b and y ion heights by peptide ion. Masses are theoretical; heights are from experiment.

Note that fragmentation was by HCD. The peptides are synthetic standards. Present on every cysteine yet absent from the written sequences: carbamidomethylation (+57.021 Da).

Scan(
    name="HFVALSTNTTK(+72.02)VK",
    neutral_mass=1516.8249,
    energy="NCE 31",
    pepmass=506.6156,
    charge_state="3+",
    productMz=[1272.658, 1072.542, 1063.599, 971.495, 950.515, 870.447, 863.483, 762.436, 756.404, 655.356, 648.393, 636.833, 568.324, 547.345, 486.251, 455.240, 446.297, 432.245, 384.203, 381.721, 328.182, 285.135, 284.666, 274.176, 246.181, 228.124, 223.652, 147.113],
    ab=[1, 1, 1, 1, 5, 4, 7, 28, 2, 15, 37, 1, 56, 40, 1, 100, 32, 3, 28, 2, 3, 39, 1, 4, 17, 3, 1, 33],
    ion=["b11", "b10", "y9", "b9", "y8", "b8", "y7", "y6", "b7", "b6", "y5", "b11^2", "b5", "y4", "b9^2", "b4", "y3", "y7^2", "b3", "y6^2", "b6^2", "b2", "b5^2", "y4^2", "y2", "b4^2", "y3^2", "y1"]
)

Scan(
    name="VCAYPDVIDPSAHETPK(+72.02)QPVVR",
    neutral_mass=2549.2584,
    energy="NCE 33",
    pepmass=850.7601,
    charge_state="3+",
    productMz=[1745.918, 1517.807, 1262.685, 1125.626, 1029.037, 996.584, 895.536, 873.463, 816.921, 759.407, 631.846, 591.260, 470.309, 331.143, 175.119],
    ab=[13, 93, 23, 36, 64, 53, 66, 14, 12, 100, 15, 71, 29, 57, 85],
    ion=["y15", "y13", "y10", "y9", "y18^2", "y8", "y7", "y15^2", "y14^2", "y13^2", "y10^2", "b5", "y4", "b3", "y1"]
)

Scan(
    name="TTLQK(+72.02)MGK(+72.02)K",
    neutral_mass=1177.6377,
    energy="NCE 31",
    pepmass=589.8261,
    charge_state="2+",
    productMz=[1077.597, 1032.539, 976.550, 863.466, 832.423, 775.402, 735.407, 644.361, 539.302, 535.291, 488.778, 444.245, 432.236, 404.250, 388.205, 368.207, 347.229, 203.103, 147.113],
    ab=[5, 2, 87, 74, 3, 3, 100, 4, 4, 72, 25, 16, 19, 66, 3, 2, 23, 90, 60],
    ion=["y8", "b8", "y7", "y6", "b7", "b6", "y5", "b5", "y8^2", "y4", "y7^2", "b4", "y6^2", "y3", "b6^2", "y5^2", "y2", "b2", "y1"]
)

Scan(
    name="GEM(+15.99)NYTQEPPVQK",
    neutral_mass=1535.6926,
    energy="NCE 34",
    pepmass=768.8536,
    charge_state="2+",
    productMz=[926.494, 697.388, 568.345, 471.293, 334.107, 275.171, 147.113],
    ab=[20, 9, 100, 12, 11, 12, 19],
    ion=["y8", "y6", "y5", "y4", "b3", "y2", "y1"]
)

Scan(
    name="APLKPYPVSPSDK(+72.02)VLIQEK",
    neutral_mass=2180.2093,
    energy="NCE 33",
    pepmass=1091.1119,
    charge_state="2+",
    productMz=[1771.948, 1511.832, 1315.710, 1228.678, 953.545, 953.538, 929.567, 866.513, 670.392, 630.382, 517.298, 410.276, 404.214, 282.181, 276.155, 169.097, 147.113],
    ab=[19, 21, 15, 17, 11, 11, 11, 11, 15, 23, 23, 37, 21, 51, 19, 100, 10],
    ion=["y15", "y13", "y11", "y10", "b9", "b17^2", "y7", "b8", "b6", "y5", "y4", "b4", "y3", "b3", "y2", "b2", "y1"]
)

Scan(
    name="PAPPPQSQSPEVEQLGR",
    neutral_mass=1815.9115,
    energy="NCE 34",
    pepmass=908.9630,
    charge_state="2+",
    productMz=[1648.829, 1551.776, 1454.723, 1357.671, 1229.612, 1142.580, 1014.521, 927.489, 860.437, 830.437, 824.918, 776.392, 727.865, 701.394, 679.339, 602.326, 473.283, 464.248, 363.203, 345.224, 266.150, 232.140, 175.119, 169.097],
    ab=[2, 18, 32, 3, 17, 6, 12, 16, 1, 1, 84, 100, 18, 3, 1, 3, 4, 1, 2, 2, 2, 1, 4, 9],
    ion=["y15", "y14", "y13", "y12", "y11", "y10", "y9", "y8", "y16^2", "y7", "y15^2", "y14^2", "y13^2", "y6", "y12^2", "y5", "y4", "y8^2", "b4", "y3", "b3", "y2", "y1", "b2"]
)

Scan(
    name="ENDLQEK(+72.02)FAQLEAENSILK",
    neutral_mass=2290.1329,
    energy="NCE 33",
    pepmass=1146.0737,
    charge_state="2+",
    productMz=[1562.842, 1362.726, 1215.658, 1144.621, 1016.562, 903.478, 774.436, 703.398, 600.262, 574.356, 472.204, 460.313, 359.120, 260.197, 244.093, 147.113],
    ab=[31, 79, 100, 52, 64, 49, 69, 21, 27, 49, 33, 29, 92, 51, 49, 51],
    ion=["y13", "y12", "y11", "y10", "y9", "y8", "y7", "y6", "b5", "y5", "b4", "y4", "b3", "y2", "b2", "y1"]
)

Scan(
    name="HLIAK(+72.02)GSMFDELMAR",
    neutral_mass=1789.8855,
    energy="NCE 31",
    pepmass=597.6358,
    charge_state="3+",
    productMz=[1414.703, 1301.620, 1156.513, 1057.550, 1012.459, 910.482, 881.419, 808.894, 734.350, 692.409, 651.313, 635.388, 619.323, 490.281, 441.213, 435.271, 390.224, 377.197, 364.234, 346.708, 251.150, 246.156, 175.119],
    ab=[1, 6, 7, 8, 10, 22, 77, 7, 100, 12, 8, 15, 91, 32, 13, 22, 45, 31, 18, 7, 34, 34, 63],
    ion=["b12", "b11", "y10", "b9", "y8", "b8", "y7", "b14^2", "y6", "b6", "b11^2", "b5", "y5", "y4", "y7^2", "b4", "b7^2", "y3", "b3", "b6^2", "b2", "y2", "y1"]
)

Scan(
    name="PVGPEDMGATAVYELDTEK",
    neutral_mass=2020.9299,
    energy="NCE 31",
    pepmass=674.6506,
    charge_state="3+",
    productMz=[1296.632, 1125.525, 1067.526, 1026.456, 996.488, 955.419, 897.420, 854.371, 783.334, 734.357, 726.313, 605.314, 595.272, 498.748, 492.230, 480.245, 449.214, 377.203, 276.155, 254.150, 197.128, 189.105, 147.113],
    ab=[7, 2, 19, 20, 30, 14, 100, 20, 13, 51, 18, 70, 24, 4, 30, 23, 6, 33, 33, 14, 25, 1, 67],
    ion=["y12", "b12", "y9", "b11", "y8", "b10", "y7", "b9", "b8", "y6", "b7", "y5", "b6", "y8^2", "y4", "b5", "y7^2", "y3", "y2", "b3", "b2", "y3^2", "y1"]
)

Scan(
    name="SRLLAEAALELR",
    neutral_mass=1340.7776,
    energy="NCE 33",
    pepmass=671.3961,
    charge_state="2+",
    productMz=[985.568, 872.484, 672.404, 601.367, 530.330, 417.246, 288.203, 175.119],
    ab=[2, 13, 100, 1, 4, 1, 5, 13],
    ion=["y9", "y8", "y6", "y5", "y4", "y3", "y2", "y1"]
)

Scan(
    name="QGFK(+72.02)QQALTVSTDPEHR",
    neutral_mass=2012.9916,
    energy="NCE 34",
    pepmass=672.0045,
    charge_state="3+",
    productMz=[1225.617, 1154.580, 1041.496, 973.510, 940.448, 860.426, 841.380, 789.389, 754.348, 661.330, 653.300, 538.273, 537.783, 533.272, 521.252, 430.717, 421.194, 395.198, 377.678, 333.156, 331.169, 312.178, 269.640, 186.087, 175.119],
    ab=[4, 11, 40, 4, 23, 16, 60, 12, 17, 8, 6, 100, 2, 8, 6, 11, 7, 16, 6, 8, 10, 17, 11, 3, 20],
    ion=["y11", "y10", "y9", "b8", "y8", "b7", "y7", "b6", "y6", "b5", "y5", "y4", "b9^2", "b4", "y9^2", "b7^2", "y7^2", "b6^2", "y6^2", "b3", "b5^2", "y2", "y4^2", "b2", "y1"]
)

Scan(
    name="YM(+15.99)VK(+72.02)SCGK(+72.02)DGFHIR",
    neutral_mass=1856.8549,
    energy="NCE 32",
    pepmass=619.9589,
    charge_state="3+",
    productMz=[1161.547, 1001.516, 944.495, 914.375, 744.379, 724.851, 697.323, 629.352, 624.793, 610.291, 581.277, 572.330, 501.262, 472.751, 425.262, 410.174, 372.693, 315.180, 311.106, 305.649, 288.203, 213.135, 175.119],
    ab=[1, 25, 11, 1, 88, 2, 5, 78, 1, 14, 1, 24, 18, 7, 39, 31, 4, 37, 100, 4, 45, 13, 83],
    ion=["y9", "y8", "y7", "b7", "y6", "y11^2", "b5", "y5", "y10^2", "b4", "y9^2", "y4", "y8^2", "y7^2", "y3", "b3", "y6^2", "y5^2", "b2", "b4^2", "y2", "y3^2", "y1"]
)

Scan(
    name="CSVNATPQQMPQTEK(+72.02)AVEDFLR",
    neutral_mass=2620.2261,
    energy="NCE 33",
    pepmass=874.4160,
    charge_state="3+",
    productMz=[1504.764, 1279.653, 1178.605, 1049.563, 849.446, 778.409, 752.886, 679.341, 550.298, 435.271, 288.203, 175.119],
    ab=[100, 48, 29, 22, 58, 32, 15, 49, 21, 42, 12, 51],
    ion=["y12", "y10", "y9", "y8", "y7", "y6", "y12^2", "y5", "y4", "y3", "y2", "y1"]
)